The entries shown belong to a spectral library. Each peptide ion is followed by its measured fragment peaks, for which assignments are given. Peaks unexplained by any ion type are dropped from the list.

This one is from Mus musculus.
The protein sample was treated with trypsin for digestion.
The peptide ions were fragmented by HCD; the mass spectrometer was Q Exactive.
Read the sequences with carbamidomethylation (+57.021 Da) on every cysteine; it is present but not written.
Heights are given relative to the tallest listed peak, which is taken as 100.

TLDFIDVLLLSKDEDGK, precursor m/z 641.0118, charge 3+
(147.113, 7) y1+
(185.166, 3) internal VL-CO
(187.109, 3) y2-NH3+
(187.145, 100) a2+
(201.124, 2) internal LS
(204.135, 11) y2+
(213.160, 3) internal VL
(215.140, 18) b2+
(229.119, 2) internal LD
(235.108, 11) internal DF-CO
(263.103, 16) internal DF
(319.161, 2) y3+
(328.188, 7) internal IDV
(330.166, 10) b3+
(376.187, 8) internal LDF
(441.270, 2) internal IDVL
(448.205, 2) y4+
(491.213, 10) internal DFID
(563.230, 3) y5+
(608.846, 2) y11++
(666.357, 8) y12++
(691.329, 5) y6+
(722.897, 9) y13++
(778.358, 15) y7+
(796.434, 7) y14++
(845.443, 3) y15-NH3++
(853.951, 31) y15++
(873.434, 5) y8-H2O+
(891.445, 22) y8+
(1004.530, 16) y9+
(1117.612, 18) y10+
(1216.677, 5) y11+
(1331.711, 9) y12+
Estimated confidence: 99%

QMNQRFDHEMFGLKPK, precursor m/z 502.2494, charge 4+
(147.113, 16) y1+
(226.155, 40) y2-H2O+
(242.187, 9) internal LK
(243.080, 7) b2-NH3+
(244.166, 84) y2+
(336.138, 10) internal MFG
(345.220, 8) y6++
(354.251, 7) y3-H2O+
(372.261, 22) y3+
(451.701, 35) b7-H2O++
(485.347, 10) y4+
(497.749, 18) p-H2O++++
(497.995, 51) p-NH3++++
(498.246, 44) p-NH3++++ isotope
(520.231, 50) b8-H2O++
(520.727, 53) b8-NH3++
(529.239, 8) b8++
(542.367, 57) y5+
(582.965, 15) y14+++
(584.753, 53) b9-H2O++
(585.247, 100) b9-NH3++
(593.757, 14) b9++
(626.642, 9) y15+++
(650.270, 16) b10-H2O++
(650.767, 32) b10-NH3++
(689.435, 57) y6+
(724.298, 9) b11-NH3++
(752.315, 16) b12-H2O++
(752.810, 37) b12-NH3++
(809.353, 8) b13-NH3++
(820.478, 20) y7+
(902.397, 12) b7-H2O+
(903.380, 29) b7-NH3+
Estimated confidence: 99%

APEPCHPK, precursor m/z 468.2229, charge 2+
(70.064, 38) imm P
(226.155, 6) y2-H2O+
(227.103, 58) internal PE
(244.166, 39) y2+
(270.145, 6) a3+
(280.131, 6) b3-H2O+
(298.140, 26) b3+
(319.658, 14) y5++
(375.176, 23) y6-H2O++
(381.225, 11) y3+
(395.150, 17) internal PCH
(423.702, 4) y7-H2O++
(432.706, 78) y7++
(459.220, 5) p-H2O++
(541.254, 5) y4+
(638.309, 100) y5+
(692.288, 5) b6+
(749.339, 8) y6-H2O+
(767.351, 11) y6+
Estimated confidence: 99%